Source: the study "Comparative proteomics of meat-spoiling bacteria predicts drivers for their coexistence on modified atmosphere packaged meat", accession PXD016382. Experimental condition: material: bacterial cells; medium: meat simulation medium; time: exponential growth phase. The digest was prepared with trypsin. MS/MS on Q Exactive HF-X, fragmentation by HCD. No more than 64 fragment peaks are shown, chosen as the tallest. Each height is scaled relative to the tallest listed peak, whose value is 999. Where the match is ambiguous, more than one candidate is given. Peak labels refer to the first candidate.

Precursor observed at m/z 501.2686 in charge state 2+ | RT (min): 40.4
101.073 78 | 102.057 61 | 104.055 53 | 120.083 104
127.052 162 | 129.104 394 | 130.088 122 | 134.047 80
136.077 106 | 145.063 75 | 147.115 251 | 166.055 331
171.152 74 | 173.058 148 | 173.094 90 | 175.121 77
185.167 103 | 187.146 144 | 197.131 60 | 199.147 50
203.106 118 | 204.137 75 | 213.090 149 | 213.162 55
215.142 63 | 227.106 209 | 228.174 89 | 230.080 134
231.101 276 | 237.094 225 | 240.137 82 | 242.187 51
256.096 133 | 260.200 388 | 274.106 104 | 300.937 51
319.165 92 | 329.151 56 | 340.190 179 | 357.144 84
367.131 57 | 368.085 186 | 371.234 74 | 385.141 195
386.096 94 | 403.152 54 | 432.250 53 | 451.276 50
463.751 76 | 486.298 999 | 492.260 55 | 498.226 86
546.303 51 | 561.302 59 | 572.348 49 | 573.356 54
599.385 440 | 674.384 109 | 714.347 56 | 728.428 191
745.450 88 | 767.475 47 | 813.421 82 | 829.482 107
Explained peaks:
m/z 147.115: y1 +K
m/z 260.200: y2 +I
m/z 486.298: y4 +PE
m/z 599.385: y5 +I
m/z 728.428: y6 +E
m/z 829.482: y7 +T
m/z 173.058: b2 +GD
m/z 274.106: b3 +T
m/z 403.152: b4 +E
m/z 129.104: y1-H2O
m/z 130.088: y1-NH3
m/z 242.187: y2-H2O
m/z 371.234: y3-H2O
m/z 463.751: y8-H2O^2
m/z 256.096: b3-H2O
m/z 385.141: b4-H2O
m/z 498.226: b5-H2O
m/z 145.063: a2
m/z 492.260: precursor-H2O^2
m/z 203.106: internal TE-CO
m/z 213.090: internal TE-H2O
m/z 227.106: internal PE
m/z 231.101: internal TE
m/z 340.190: internal EIP
m/z 102.057: imm E
Proposed peptide: GDTEIPEIK
Certainty: 0.99
Next best: nothing close
Modifications: none; Molecular formula: C43H72N10O17; Monoisotopic mass: 1000.5077 Da; Precursor error: +14.9 ppm; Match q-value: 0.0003; Order not shown by the fragments: G1-D2, P6-E7